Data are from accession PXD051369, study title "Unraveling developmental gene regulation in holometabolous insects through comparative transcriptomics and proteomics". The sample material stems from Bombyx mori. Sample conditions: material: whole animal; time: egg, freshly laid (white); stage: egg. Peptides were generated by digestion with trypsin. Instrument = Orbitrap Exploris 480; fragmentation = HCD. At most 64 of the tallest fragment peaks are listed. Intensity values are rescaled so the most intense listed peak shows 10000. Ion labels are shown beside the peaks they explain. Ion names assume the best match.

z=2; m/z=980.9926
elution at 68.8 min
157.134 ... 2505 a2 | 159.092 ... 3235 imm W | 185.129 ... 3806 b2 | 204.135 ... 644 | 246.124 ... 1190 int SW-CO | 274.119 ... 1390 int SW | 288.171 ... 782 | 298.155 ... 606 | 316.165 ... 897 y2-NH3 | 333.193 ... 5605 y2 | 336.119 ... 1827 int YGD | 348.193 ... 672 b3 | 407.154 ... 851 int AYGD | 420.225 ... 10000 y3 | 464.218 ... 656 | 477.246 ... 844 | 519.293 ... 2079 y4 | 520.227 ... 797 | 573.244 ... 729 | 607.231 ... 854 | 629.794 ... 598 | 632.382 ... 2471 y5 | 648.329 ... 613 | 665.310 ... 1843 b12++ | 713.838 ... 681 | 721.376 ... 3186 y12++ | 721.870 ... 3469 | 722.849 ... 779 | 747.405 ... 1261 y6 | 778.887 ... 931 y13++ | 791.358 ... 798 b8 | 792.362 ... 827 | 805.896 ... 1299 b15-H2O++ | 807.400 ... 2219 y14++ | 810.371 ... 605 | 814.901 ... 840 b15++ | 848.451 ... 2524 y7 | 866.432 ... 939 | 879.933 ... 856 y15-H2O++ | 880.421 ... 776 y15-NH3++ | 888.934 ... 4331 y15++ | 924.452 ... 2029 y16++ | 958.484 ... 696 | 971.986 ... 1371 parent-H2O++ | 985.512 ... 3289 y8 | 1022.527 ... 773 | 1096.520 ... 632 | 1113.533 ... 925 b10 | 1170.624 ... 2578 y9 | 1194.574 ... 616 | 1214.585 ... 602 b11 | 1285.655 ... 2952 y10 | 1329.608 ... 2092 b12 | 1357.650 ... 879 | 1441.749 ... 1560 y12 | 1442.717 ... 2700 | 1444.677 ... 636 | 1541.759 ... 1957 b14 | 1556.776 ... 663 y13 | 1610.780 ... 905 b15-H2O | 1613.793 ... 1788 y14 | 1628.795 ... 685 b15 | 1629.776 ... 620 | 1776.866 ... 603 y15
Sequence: IAYGDGVDK[Carbamidomethyl]HTDLVSWK - good
Mods: carbamidomethylation on K9
Molecular formula: C88H133N23O28
Matched intensity: 79%
Bonds covered: 14 of 16
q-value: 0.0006
Source protein: Low molecular mass lipoprotein PBMHP-12 (P09335)
Organism: Bombyx mori
Precursor neutral mass: 1959.971 Da
Residues whose order the peaks leave open: G6-V7, W16-K17